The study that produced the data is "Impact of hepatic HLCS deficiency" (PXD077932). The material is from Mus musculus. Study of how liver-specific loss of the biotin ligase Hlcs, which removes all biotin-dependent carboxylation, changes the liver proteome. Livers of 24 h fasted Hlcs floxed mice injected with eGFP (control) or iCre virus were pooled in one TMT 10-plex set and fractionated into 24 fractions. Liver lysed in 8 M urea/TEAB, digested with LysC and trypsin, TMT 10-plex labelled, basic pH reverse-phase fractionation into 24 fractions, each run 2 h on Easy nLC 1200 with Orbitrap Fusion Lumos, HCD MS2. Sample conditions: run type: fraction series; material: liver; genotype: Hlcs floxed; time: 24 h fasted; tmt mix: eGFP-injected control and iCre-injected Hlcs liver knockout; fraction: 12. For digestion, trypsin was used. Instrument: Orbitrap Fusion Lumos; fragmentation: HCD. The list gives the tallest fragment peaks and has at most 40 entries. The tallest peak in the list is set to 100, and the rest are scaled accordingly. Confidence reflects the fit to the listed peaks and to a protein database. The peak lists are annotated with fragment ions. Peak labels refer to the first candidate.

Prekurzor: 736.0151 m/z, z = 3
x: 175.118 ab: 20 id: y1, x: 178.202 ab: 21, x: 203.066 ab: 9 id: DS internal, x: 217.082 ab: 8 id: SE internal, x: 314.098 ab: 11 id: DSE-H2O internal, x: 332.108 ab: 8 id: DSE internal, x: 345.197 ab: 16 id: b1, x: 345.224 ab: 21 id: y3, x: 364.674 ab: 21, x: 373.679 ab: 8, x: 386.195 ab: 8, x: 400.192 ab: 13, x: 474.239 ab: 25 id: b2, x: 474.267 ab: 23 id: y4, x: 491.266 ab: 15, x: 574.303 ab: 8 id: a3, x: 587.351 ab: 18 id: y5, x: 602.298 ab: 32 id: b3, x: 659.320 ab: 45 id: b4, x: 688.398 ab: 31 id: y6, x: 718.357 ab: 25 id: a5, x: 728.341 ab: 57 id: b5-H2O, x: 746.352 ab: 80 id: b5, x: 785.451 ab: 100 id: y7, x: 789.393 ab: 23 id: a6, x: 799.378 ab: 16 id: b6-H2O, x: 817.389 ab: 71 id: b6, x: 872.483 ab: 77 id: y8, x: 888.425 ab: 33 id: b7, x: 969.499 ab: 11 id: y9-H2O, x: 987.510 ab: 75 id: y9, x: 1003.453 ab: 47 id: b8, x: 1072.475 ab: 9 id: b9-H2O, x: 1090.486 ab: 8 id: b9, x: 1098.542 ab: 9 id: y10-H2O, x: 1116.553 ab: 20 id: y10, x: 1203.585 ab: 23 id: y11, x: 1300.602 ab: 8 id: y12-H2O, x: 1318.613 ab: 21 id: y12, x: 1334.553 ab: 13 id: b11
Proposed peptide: [TMT6plex]-DEQGSAADSEDSPTIEAVR, probability 99%
Mods: a TMT 6/10/11-plex tag on the N-terminus
Molecular formula: C86[13C]4H145N24[15N]O39
Error: -0.1 ppm
Matched intensity: 92%
Cleavages seen: 17 of 18